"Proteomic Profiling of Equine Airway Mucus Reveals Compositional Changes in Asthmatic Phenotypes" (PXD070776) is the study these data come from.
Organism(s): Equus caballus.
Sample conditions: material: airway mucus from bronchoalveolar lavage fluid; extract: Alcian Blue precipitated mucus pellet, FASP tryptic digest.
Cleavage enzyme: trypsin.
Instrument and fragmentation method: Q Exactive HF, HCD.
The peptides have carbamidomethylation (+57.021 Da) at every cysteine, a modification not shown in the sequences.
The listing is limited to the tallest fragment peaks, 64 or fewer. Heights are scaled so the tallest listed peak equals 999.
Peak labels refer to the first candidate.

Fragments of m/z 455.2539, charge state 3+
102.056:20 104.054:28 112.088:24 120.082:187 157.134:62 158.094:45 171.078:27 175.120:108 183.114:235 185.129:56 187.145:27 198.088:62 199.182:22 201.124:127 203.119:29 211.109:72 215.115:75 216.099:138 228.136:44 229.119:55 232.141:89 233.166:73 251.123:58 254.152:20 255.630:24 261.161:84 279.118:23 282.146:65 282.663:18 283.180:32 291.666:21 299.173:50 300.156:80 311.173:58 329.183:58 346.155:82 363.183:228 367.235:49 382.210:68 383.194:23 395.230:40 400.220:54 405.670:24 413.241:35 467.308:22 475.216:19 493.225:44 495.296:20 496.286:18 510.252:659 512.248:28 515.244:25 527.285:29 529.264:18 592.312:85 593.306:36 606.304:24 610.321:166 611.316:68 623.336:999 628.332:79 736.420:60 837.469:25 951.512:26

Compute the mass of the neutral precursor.
Computed: 1362.740 Da. Method: (m/z − 1.00728) × 3.

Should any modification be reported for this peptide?
No, none.

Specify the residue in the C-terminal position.
R = arginine.

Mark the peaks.
175.120 [y1 +R], 232.141 [y2 +G], 363.183 [y3 +M], 510.252 [y4 +F], 255.630 [y4++], 623.336 [y5 +I], 736.420 [y6 +I], 837.469 [y7 +T], 951.512 [y8 +N], 229.119 [b2 +EV], 300.156 [b3 +A], 413.241 [b4 +L], 527.285 [b5 +N], 628.332 [b6 +T], 158.094 [y1-NH3], 215.115 [y2-NH3], 346.155 [y3-NH3], 493.225 [y4-NH3], 606.304 [y5-NH3], 211.109 [b2-H2O], 282.146 [b3-H2O], 395.230 [b4-H2O], 610.321 [b6-H2O], 102.056 [a1], 201.124 [a2], 157.134 [internal-AL-CO], 185.129 [internal-AL], 198.088 [internal-NT-H2O], 216.099 [internal-NT], 228.136 [internal-LN], 233.166 [internal-IF-CO], 251.123 [internal-FM-CO], 261.161 [internal-IF], 279.118 [internal-FM], 299.173 [internal-ALN], 311.173 [internal-LNT-H2O], 329.183 [internal-LNT], 400.220 [internal-ALNT], 104.054 [imm(M)], 112.088 [imm(R-NH3)], 120.082 [imm(F)]

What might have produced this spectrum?
EVALNTIIFMGR
Conf.: confident, 99%
Close rivals: none

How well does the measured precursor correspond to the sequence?
The expected m/z is 455.2516, making the error +5.1 ppm.